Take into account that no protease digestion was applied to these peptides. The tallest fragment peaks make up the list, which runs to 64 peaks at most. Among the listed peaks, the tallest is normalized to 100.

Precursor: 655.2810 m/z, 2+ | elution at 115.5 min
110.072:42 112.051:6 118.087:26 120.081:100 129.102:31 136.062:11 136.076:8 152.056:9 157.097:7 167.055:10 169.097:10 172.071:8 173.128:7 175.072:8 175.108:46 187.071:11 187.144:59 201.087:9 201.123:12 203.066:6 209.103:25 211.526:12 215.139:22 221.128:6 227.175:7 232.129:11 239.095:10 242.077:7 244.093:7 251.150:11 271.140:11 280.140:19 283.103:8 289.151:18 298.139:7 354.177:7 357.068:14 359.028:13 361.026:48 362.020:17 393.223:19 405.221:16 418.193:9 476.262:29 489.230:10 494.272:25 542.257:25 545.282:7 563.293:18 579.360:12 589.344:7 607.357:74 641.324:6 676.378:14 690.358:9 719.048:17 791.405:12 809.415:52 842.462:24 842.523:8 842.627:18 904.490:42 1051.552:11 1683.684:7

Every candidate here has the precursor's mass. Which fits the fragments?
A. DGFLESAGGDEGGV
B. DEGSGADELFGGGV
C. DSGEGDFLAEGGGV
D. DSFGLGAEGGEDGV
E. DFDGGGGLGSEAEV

C

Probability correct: 0.99
Matched peaks: y1 = 118.087; imm F = 120.081; y2-H2O = 157.097; internal-GGG = 172.071; a2 = 175.072; y2 = 175.108; b2 = 203.066; y3 = 232.129; b3-H2O = 242.077; internal-GEG = 244.093; y4-H2O = 271.140; y4 = 289.151; y5 = 418.193; y6 = 489.230
Apparently also in the isolation window: TLAAHLPAEFTPAVHASLD, 3+, precursor 654.34. Ions: b2 = 215.139; b5 = 494.272; y5 = 542.257; b6 = 607.357; y6 = 641.324; y8 = 809.415; b9 = 904.490; b10 = 1051.552